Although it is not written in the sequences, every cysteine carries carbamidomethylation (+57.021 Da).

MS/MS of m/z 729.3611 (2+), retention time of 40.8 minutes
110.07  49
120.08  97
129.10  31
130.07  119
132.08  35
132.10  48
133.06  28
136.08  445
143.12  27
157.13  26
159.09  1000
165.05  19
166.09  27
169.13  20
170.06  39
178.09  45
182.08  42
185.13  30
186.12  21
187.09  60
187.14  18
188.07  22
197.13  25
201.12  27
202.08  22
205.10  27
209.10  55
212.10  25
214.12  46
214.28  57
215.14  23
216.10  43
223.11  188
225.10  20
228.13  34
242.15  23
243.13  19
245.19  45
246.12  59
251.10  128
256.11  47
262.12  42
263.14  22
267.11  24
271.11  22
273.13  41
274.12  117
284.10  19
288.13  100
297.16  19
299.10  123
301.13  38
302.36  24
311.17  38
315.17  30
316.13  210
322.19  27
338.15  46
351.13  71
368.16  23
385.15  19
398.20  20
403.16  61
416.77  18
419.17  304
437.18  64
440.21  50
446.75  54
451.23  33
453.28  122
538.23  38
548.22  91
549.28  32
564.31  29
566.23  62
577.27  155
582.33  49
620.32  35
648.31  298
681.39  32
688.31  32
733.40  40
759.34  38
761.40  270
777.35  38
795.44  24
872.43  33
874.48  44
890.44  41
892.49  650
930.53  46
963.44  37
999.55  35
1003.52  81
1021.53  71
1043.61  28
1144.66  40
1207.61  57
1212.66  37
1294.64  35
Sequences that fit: {"YSWEPNVEHALL": 0.99}
Mods: none
Calculated monoisotopic mass: 1456.6987 Da
Peaks accounted for: 132.10 is y1 | 245.19 is y2 | 453.28 is y4 | 582.33 is y5 | 681.39 is y6 | 795.44 is y7 | 892.49 is y8 | 446.75 is y8 2+ | 1021.53 is y9 | 1207.61 is y10 | 1294.64 is y11 | 251.10 is b2 | 437.18 is b3 | 566.23 is b4 | 564.31 is y5-H2O | 874.48 is y8-H2O | 1003.52 is y9-H2O | 419.17 is b3-H2O | 548.22 is b4-H2O | 223.11 is a2 | 538.23 is a4 | 157.13 is int AL-CO | 185.13 is int AL | 186.12 is int NV-CO | 209.10 is int HA | 212.10 is int PN | 214.12 is int NV | 246.12 is int SW-CO | 256.11 is int SW-H2O | 267.11 is int EH | 274.12 is int SW | 288.13 is int WE-CO | 311.17 is int PNV | 316.13 is int WE | 322.19 is int HAL | 338.15 is int EHA | 385.15 is int SWE-H2O | 403.16 is int SWE | 440.21 is int EPNV | 451.23 is int EHAL | 577.27 is int PNVEH | 648.31 is int PNVEHA | 110.07 is H immonium | 136.08 is Y immonium | 159.09 is W immonium

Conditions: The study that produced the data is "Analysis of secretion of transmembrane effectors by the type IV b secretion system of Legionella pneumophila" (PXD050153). Taxon: Legionella pneumophila. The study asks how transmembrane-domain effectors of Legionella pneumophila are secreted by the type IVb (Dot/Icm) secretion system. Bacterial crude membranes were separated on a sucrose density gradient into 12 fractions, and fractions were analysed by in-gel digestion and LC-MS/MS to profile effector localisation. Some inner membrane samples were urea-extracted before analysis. Sucrose gradient membrane fractionation into 12 fractions, optional 8 M urea extraction, SDS-PAGE, in-gel trypsin/chymotrypsin digestion; Easy-nLC 1200 reversed phase 57 or 87 min gradient, Q Exactive HF data-dependent HCD. Proteins were subjected to digestion with trypsin. Ion dissociation was performed by HCD.